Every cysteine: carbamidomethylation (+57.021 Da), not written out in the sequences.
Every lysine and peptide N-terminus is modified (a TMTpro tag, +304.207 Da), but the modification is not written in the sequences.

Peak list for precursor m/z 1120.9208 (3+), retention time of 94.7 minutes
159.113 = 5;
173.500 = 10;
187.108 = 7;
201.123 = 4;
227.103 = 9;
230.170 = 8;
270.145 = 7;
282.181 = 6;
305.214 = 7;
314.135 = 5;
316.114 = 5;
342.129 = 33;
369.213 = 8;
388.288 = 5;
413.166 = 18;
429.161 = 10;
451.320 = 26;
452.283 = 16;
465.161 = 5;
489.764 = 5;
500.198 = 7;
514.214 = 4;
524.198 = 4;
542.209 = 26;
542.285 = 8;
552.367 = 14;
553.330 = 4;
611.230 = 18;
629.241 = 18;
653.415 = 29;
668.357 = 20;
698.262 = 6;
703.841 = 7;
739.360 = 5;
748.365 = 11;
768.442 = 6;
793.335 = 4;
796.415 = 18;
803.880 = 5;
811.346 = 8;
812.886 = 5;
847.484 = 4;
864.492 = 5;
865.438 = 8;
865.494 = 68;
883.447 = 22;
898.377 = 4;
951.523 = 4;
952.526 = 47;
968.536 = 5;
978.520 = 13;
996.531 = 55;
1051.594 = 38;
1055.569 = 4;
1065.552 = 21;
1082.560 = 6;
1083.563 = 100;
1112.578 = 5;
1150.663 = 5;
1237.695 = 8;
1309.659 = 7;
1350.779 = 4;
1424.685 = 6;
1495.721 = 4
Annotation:
1083.56	b7+
865.49	y5+
996.53	b6+
952.53	y6+
1051.59	y7+
342.13	PED internal
653.42	y3+
451.32	y1+
542.21	PEDAE internal
883.45	b5+
1065.55	b7-H2O+
668.36	b3+
413.17	PEDA internal
796.42	b4+
629.24	PEDAES internal
452.28	b1+
552.37	y2+
978.52	b6-H2O+
429.16	SPED internal
227.10	PE internal
865.44	b5-H2O+
1237.70	y9+
1309.66	b9+
305.21	whole tag
187.11	SV internal
1082.56	y18-NH3++
768.44	y4+
1424.69	b10+
314.14	SPE internal
1150.66	y8+
159.11	SV-CO internal
968.54	a6+
316.11	EDA internal
1055.57	a7+
1350.78	y10+
201.12	SL internal
1495.72	b11+
847.48	y5-H2O+
553.33	b2+
Proposed peptide: FTDQSLSPEDAESLSVLSVVSPDTTK, probability 99%
Formula: C134[13C]14H240N30[15N]4O53 | Calculated monoisotopic mass: 3359.7481 Da | Precursor mass error: -2.2 ppm | Bond coverage: 20 of 25 | Order taken from the database: P8-E9, E12-V16

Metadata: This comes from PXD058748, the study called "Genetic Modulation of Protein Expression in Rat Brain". Sample organism: Rattus norvegicus. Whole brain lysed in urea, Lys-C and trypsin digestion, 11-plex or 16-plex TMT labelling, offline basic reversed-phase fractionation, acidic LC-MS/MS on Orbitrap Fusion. The sample: material: whole brain. Protein digestion was performed with trypsin. Instrument: Orbitrap Fusion; fragmentation: HCD.